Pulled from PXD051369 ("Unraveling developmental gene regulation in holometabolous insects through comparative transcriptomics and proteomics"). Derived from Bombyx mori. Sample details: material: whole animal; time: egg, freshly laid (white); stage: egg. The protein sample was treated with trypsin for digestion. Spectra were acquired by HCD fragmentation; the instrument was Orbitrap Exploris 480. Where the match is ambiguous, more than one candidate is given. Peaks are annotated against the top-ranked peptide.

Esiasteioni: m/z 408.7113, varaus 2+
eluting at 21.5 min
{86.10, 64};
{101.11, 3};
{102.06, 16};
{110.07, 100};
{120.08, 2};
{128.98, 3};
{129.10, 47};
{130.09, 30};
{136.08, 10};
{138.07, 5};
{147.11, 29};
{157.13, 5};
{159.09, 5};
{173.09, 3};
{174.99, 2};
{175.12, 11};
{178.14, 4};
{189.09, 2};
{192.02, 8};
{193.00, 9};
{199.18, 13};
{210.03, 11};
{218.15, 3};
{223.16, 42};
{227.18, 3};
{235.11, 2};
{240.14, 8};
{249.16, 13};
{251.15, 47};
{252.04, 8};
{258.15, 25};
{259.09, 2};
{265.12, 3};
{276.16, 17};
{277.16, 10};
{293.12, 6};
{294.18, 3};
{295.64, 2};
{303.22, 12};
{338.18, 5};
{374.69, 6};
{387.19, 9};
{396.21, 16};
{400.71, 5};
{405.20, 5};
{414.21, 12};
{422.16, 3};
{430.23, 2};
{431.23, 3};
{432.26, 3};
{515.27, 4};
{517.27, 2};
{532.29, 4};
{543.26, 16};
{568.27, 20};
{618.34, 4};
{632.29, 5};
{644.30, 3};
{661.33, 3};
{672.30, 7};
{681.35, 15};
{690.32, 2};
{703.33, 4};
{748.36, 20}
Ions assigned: 147.11 -> y1+, 218.15 -> y2+, 430.23 -> y4+, 517.27 -> y5+, 632.29 -> y6+, 703.33 -> y7+, 387.19 -> b4+, 129.10 -> y1-H2O+, 130.09 -> y1-NH3+, 157.13 -> a2+, 86.10 -> imm. L/I, 101.11 -> imm. K
Proposed sequence: LADSPDAK
Certainty: 99%
Alternatives: none
Chemical formula: C34H57N9O14 | Bonds covered: 6 of 7 | Precursor neutral mass: 815.408 Da | Order taken from the database: P5-D6